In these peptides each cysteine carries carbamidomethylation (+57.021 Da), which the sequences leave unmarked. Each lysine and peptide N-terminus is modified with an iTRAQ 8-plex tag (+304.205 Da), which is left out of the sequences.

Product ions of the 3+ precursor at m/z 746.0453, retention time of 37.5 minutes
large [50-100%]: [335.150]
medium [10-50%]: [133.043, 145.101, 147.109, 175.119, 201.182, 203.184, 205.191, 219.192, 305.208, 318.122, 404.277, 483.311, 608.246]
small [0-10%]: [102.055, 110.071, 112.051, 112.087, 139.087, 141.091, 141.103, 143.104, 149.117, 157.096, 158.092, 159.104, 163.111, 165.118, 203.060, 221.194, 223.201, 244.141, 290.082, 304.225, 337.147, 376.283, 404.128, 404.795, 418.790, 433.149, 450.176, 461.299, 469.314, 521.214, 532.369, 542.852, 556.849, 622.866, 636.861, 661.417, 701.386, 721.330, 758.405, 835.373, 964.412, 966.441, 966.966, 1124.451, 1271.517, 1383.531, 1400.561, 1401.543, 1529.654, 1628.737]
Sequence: VKEFCENLSADCR (confident)
PTMs: only the fixed ones
Elemental formula: C80[13C]14H154N26[15N]2O30S2
Monoisotopic mass: 2235.1237 Da
Precursor error: -4.3 ppm
Intensity explained: 54%
From protein: Protein phosphatase 2 scaffold subunit Aalpha (PPP2R1A, A0A8C2R6Y7)
Position in protein: 306-318
Protein's organism: Capra hircus
Observed mass: 2235.114 Da
Order not shown by the fragments: none
Peak annotations: 335.150 [y2] | 404.277 [b1] | 175.119 [y1] | 608.246 [y5] | 133.043 [C(cam) immonium] | 318.122 [y2-NH3] | 483.311 [b3^2] | 835.373 [y7] | 758.405 [b7^2] | 418.790 [b2^2] | 721.330 [y6] | 376.283 [a1] | 1124.451 [y9] | 1271.517 [y10] | 521.214 [y4] | 158.092 [y1-NH3] | 964.412 [y8] | 112.087 [R-NH3 immonium] | 1400.561 [y11] | 701.386 [b6^2] | 433.149 [y3-NH3] | 556.849 [b4^2] | 102.055 [E immonium] | 450.176 [y3] | 636.861 [b5^2] | 1383.531 [y11-NH3] | 290.082 [internal-CE]

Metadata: The sample comes from Capra hircus. Proteolysis was carried out with trypsin. Spectra from Q Exactive HF.